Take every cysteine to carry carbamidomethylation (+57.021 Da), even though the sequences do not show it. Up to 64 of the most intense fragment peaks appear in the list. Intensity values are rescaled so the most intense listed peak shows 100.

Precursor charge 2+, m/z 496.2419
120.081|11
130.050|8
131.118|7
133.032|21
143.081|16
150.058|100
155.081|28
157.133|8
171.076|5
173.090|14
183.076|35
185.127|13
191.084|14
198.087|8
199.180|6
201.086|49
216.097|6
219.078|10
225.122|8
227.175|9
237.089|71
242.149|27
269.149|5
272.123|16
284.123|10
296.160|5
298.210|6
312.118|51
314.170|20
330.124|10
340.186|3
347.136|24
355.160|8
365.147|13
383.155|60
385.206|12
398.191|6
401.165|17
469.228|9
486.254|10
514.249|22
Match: EAEALLQSM
Reliability: almost certain
Not ruled out: none
PTMs: none; Formula: C41H70N10O16S; Calculated mass: 990.4692 Da; Intensity explained: 78%; Bonds covered: 6 of 8; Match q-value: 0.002; From protein: Cytoplasmic dynein 1 intermediate chain 2 (DYNC1I2, Q13409); Position in protein: 59-67; Taxon: Homo sapiens; Peptide ends: one end was not made by the enzyme
Fragment annotation: 150.058 is y_1; 237.089 is y_2; 365.147 is y_3; 201.086 is b_2; 401.165 is b_4; 514.249 is b_5; 219.078 is y_2-18; 347.136 is y_3-18; 183.076 is b_2-18; 312.118 is b_3-18; 383.155 is b_4-18; 173.090 is a_2; 486.254 is a_5; 157.133 is internal-AL-28; 185.127 is internal-AL; 198.087 is internal-QS-18; 199.180 is internal-LL-28; 216.097 is internal-QS; 227.175 is internal-LL; 242.149 is internal-LQ; 272.123 is internal-AEA; 296.160 is internal-EAL-18; 298.210 is internal-ALL; 314.170 is internal-EAL; 385.206 is internal-AEAL

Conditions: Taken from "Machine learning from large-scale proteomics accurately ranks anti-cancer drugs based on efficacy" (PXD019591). Sample origin: Homo sapiens. Sample details: material: cancer cell line. Enzyme: trypsin. Mass spectrometer used: Q Exactive Plus.